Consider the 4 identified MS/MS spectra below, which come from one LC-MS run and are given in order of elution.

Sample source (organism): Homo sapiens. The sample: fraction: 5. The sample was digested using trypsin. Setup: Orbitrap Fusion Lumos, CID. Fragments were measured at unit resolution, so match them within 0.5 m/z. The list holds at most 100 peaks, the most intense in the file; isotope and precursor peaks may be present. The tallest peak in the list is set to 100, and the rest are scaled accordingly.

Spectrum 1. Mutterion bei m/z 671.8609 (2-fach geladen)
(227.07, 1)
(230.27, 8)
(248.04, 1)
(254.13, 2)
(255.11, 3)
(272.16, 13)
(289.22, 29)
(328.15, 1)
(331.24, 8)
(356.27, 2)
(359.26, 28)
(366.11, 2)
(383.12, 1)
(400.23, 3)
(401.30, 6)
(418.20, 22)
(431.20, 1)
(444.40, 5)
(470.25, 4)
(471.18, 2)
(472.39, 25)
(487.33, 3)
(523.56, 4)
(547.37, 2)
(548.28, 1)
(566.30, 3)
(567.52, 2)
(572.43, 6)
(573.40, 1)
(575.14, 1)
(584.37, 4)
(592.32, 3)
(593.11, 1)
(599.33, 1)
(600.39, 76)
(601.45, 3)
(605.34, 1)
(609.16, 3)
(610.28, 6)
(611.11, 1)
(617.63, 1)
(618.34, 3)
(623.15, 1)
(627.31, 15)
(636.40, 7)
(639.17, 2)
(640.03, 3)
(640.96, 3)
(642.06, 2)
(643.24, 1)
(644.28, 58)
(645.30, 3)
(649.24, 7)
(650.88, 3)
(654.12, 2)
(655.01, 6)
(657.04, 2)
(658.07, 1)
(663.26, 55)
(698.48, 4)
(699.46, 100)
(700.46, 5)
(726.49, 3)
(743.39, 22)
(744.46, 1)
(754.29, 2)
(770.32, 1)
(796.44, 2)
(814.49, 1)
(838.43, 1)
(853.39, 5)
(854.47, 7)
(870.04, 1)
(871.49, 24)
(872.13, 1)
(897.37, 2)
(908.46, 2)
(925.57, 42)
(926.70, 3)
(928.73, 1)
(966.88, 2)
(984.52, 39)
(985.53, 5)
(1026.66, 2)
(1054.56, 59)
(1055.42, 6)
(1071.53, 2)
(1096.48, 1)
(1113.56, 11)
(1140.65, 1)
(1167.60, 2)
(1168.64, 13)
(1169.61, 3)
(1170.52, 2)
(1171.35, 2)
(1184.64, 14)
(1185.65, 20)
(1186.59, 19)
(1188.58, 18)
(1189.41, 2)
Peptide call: (+229.16)-ELQVPEENR (near certain, 99%)
Theoretical neutral mass: 1341.7091 Da; Precursor error: -1.4 ppm; Explained intensity: 75%; Bonds covered: 8 of 8; Observed mass: 1341.707 Da
Explained peaks: 289.22 y2 | 418.20 y3 | 547.37 y4 | 644.28 y5 | 743.39 y6 | 871.49 y7 | 984.52 y8 | 359.26 b1 | 472.39 b2 | 600.39 b3 | 699.46 b4 | 925.57 b6 | 1054.56 b7 | 1168.64 b8 | 272.16 y2-17 | 400.23 y3-18 | 401.30 y3-17 | 627.31 y5-17 | 853.39 y7-18 | 854.47 y7-17 | 331.24 a1 | 444.40 a2 | 572.43 a3 | 663.26 parent-18(2+) | 601.45 b3 13C | 645.30 y5 13C | 700.46 b4 13C | 744.46 y6 13C | 926.70 b6 13C | 985.53 y8 13C | 1055.42 b7 13C | 1169.61 b8 13C

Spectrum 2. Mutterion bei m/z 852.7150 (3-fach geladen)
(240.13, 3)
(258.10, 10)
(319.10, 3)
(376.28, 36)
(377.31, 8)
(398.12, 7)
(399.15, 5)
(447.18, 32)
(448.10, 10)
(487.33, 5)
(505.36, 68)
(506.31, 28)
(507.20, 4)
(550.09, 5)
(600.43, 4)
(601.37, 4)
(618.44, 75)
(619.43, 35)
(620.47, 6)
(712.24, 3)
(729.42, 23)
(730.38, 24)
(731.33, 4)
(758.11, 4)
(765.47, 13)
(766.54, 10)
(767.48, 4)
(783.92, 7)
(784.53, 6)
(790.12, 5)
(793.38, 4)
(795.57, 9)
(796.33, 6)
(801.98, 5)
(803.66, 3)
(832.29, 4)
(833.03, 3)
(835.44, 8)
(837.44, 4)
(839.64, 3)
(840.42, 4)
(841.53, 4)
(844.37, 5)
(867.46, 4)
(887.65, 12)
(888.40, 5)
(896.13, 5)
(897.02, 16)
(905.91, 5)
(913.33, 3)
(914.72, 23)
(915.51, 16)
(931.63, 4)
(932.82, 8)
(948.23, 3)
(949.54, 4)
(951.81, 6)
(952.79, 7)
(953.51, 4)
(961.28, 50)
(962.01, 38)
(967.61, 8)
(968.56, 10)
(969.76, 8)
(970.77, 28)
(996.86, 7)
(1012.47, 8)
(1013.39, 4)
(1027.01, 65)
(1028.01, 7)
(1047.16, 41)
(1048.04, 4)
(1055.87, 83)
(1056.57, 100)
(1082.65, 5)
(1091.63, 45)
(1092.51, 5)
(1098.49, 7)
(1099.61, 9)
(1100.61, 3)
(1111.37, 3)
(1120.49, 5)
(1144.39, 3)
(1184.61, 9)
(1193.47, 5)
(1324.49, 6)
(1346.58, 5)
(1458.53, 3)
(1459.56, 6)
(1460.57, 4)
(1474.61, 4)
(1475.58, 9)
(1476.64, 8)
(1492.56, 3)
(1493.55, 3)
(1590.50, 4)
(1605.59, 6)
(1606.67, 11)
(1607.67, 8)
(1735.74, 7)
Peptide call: (+42.01)-M(+15.99)EQPGQDPTSDDVMDSFLEK(+229.16) (near certain, 99%)
Theoretical neutral mass: 2555.1246 Da; Precursor error: -0.6 ppm; Explained intensity: 39%; Bonds covered: 11 of 19; Observed mass: 2555.123 Da
Explained peaks: 376.28 y1 | 505.36 y2 | 618.44 y3 | 765.47 y4 | 967.61 y6 | 758.11 y11(2+) | 914.72 y14(2+) | 1055.87 y17(2+) | 319.10 b2 | 447.18 b3 | 729.42 b6 | 844.37 b7 | 1458.53 b13 | 795.57 b14(2+) | 487.33 y2-18 | 600.43 y3-18 | 835.44 y5-17 | 949.54 y6-18 | 712.24 b6-17 | 887.65 b16-18(2+) | 377.31 y1 13C | 448.10 b3 13C | 506.31 y2 13C | 619.43 y3 13C

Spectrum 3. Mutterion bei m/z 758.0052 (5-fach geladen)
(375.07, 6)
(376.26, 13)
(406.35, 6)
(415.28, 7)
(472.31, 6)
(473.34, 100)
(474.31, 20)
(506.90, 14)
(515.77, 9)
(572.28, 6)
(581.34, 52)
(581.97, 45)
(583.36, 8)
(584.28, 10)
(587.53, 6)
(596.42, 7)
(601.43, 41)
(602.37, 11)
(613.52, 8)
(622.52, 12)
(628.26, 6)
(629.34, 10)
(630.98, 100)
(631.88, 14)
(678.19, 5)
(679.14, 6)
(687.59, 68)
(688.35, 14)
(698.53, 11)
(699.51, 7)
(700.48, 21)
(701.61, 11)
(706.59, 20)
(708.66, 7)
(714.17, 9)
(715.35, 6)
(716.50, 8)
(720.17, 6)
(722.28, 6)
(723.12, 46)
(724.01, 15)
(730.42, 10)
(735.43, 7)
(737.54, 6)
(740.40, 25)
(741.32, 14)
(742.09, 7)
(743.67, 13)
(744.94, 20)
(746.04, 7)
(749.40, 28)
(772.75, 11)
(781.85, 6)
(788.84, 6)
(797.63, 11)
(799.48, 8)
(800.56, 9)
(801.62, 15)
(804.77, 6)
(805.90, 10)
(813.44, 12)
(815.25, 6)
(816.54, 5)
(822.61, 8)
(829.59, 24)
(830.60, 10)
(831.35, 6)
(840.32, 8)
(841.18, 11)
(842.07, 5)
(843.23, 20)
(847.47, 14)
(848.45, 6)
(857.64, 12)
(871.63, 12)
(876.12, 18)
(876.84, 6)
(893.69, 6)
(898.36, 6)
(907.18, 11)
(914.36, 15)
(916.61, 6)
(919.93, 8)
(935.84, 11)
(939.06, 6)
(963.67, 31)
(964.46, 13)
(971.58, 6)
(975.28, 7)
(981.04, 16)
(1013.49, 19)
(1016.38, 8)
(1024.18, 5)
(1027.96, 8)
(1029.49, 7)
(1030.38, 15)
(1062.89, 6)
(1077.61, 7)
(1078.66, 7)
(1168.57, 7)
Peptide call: (+229.16)-VAASASLSNMVLAPLQSMQQNQDPEVFVQPK(+229.16) (very likely, 90%)
Theoretical neutral mass: 3784.9898 Da; Precursor error: -0.0 ppm; Explained intensity: 38%; Bonds covered: 12 of 30; Observed mass: 3784.990 Da
Explained peaks: 376.26 y1 | 473.34 y2 | 601.43 y3 | 700.48 y4 | 847.47 y5 | 629.34 b5 | 716.50 b6 | 916.61 b8 | 581.34 b10(2+) | 630.98 b11(2+) | 687.59 b12(2+) | 723.12 b13(2+) | 583.36 y3-18 | 474.31 y2 13C | 602.37 y3 13C | 701.61 y4 13C | 848.45 y5 13C

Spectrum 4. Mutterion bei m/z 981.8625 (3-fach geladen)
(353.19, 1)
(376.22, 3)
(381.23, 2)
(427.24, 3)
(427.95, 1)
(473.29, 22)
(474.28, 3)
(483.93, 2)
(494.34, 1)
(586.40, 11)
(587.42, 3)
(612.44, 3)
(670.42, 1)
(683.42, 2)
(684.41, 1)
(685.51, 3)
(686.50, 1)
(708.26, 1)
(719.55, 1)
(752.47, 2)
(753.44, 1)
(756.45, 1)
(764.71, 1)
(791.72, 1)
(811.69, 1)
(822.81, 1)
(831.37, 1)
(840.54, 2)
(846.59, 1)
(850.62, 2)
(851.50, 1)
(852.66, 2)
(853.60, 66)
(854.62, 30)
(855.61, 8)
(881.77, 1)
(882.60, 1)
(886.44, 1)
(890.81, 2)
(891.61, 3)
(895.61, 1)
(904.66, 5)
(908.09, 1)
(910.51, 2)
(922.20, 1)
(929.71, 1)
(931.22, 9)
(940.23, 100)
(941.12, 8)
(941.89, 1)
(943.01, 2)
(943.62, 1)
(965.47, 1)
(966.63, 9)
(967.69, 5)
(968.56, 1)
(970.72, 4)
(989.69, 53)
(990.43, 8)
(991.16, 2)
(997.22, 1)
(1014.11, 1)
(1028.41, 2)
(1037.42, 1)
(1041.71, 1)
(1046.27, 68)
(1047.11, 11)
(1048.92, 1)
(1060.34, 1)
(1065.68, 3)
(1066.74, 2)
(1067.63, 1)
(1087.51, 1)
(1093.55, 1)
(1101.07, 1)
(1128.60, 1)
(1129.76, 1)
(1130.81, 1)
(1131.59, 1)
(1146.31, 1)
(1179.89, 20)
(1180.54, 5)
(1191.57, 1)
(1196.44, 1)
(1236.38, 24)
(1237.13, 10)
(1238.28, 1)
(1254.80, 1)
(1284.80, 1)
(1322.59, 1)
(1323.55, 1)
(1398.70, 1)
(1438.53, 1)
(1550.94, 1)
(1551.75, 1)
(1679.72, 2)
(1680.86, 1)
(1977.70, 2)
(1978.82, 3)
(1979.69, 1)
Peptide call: (+229.16)-EGPVAS(+79.97)PPFMDLEQAVLPAVIPK(+229.16) (near certain, 99%)
Theoretical neutral mass: 2942.5634 Da; Precursor error: +0.8 ppm; Explained intensity: 79%; Bonds covered: 10 of 22; Observed mass: 2942.566 Da
Explained peaks: 376.22 y1 | 473.29 y2 | 586.40 y3 | 685.51 y4 | 853.60 y6 | 427.24 y6(2+) | 966.63 y7 | 483.93 y7(2+) | 1065.68 y8 | 612.44 b4 | 840.54 b13(2+) | 904.66 b14(2+) | 940.23 b15(2+) | 989.69 b16(2+) | 1046.27 b17(2+) | 1179.89 b20(2+) | 1236.38 b21(2+) | 752.47 b6-98 | 890.81 b15-98(2+) | 931.22 b15-18(2+) | 990.43 y16-18(2+) or y16-17(2+) | 474.28 y2 13C | 587.42 y3 13C | 686.50 y4 13C | 753.44 b6-98 13C | 854.62 y6 13C | 967.69 y7 13C | 1066.74 y8 13C